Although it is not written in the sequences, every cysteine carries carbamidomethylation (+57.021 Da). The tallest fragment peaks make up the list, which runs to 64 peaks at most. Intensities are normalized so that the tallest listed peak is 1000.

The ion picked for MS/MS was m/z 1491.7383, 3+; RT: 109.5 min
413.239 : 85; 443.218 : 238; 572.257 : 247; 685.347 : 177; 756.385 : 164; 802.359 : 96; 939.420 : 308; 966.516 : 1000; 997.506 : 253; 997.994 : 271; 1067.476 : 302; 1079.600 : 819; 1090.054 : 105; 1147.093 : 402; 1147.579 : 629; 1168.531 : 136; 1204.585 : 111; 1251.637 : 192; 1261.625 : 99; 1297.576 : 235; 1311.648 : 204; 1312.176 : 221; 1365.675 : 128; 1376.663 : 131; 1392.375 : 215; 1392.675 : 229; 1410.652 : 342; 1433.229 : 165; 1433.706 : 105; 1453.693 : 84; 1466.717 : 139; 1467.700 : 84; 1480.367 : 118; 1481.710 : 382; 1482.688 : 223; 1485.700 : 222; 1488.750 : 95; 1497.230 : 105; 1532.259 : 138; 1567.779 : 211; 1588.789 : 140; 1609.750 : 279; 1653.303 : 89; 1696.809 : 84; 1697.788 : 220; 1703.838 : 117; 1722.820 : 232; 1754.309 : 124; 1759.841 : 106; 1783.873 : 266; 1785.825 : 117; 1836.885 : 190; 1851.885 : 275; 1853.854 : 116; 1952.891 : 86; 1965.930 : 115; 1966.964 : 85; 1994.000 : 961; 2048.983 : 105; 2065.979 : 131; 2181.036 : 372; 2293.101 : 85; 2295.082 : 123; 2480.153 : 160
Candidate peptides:
1) LADLMEEHQTELAQLETLDNGKPISETTNGDIPLAIEHMR (confidence 0.99)
Modified residues: none; Elemental formula: C190H310N52O68S2; Calculated monoisotopic mass: 4472.1839 Da; Share of listed intensity explained: 76%; Backbone bonds with an ion: 28 of 39; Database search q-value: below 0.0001; Organism: Bacillus atrophaeus
Ion assignments:
  413.239 b4
  443.218 y3
  572.257 y4
  685.347 y5
  756.385 y6
  802.359 b7
  939.420 b8
  966.516 y8
  997.506 y18++
  1067.476 b9
  1079.600 y9
  1090.054 y20++
  1147.093 y21++
  1168.531 b10
  1204.585 y22++
  1251.637 y11
  1297.576 b11
  1311.648 y24++
  1365.675 y12
  1410.652 b12
  1453.693 b26++
  1466.717 y13
  1481.710 b13
  1485.700 p-H2O+++
  1532.259 y28++
  1567.779 y14
  1588.789 y29++
  1609.750 b14
  1653.303 y30++
  1696.809 y15
  1697.788 b31++
  1703.838 y31++
  1722.820 b15
  1754.309 b32++
  1783.873 y16
  1851.885 b16
  1952.891 b17
  1994.000 y18
  2048.983 b18-NH3
  2065.979 b18
  2181.036 b19
  2293.101 y21
  2295.082 b20
  2480.153 b22

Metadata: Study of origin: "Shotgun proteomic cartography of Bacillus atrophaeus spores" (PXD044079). The sample material stems from Bacillus atrophaeus ATCC 9372. Experimental condition: strain: ATCC 9372; material: spores; extract: SDS-PAGE single band, trypsin digest. Proteolysis was carried out with trypsin. MS instrument: Q Exactive HF.